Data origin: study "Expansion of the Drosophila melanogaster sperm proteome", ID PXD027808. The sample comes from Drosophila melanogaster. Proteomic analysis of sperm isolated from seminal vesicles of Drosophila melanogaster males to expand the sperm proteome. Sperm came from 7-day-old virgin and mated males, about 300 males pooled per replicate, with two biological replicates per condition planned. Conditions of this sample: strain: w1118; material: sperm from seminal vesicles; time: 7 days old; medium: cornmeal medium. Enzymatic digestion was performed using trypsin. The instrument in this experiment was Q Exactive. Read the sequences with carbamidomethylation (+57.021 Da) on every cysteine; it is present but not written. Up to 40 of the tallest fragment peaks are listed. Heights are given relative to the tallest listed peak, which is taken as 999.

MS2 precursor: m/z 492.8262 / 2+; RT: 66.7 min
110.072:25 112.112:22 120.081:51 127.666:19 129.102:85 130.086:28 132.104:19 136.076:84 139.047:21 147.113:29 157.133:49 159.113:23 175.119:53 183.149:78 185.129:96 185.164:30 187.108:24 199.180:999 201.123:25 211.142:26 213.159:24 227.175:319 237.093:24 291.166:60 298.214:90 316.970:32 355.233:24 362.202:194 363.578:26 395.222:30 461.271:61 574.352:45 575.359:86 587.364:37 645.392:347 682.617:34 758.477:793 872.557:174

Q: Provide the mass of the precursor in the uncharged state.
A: 983.638 Da, where the mass equals 2 times (m/z − 1.00728).

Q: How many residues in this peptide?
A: Residues: 10.

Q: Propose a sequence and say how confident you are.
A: IILALVAGSK, 0.99

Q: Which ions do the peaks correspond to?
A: y(1)-H2O 129.102, y(1)-NH3 130.086, y(1) 147.113, LA-CO internal 157.133, LA internal 185.129, LV-CO internal 185.164, a(2) 199.180, LV internal 213.159, b(2) 227.175, y(3) 291.166, ILA internal 298.214, ALVA internal 355.233, y(4) 362.202, y(5) 461.271, y(6) 574.352, y(7) 645.392, y(8) 758.477

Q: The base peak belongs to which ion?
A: m/z 199.180 = a(2); the first 2 residues (II), charge 1+, minus CO.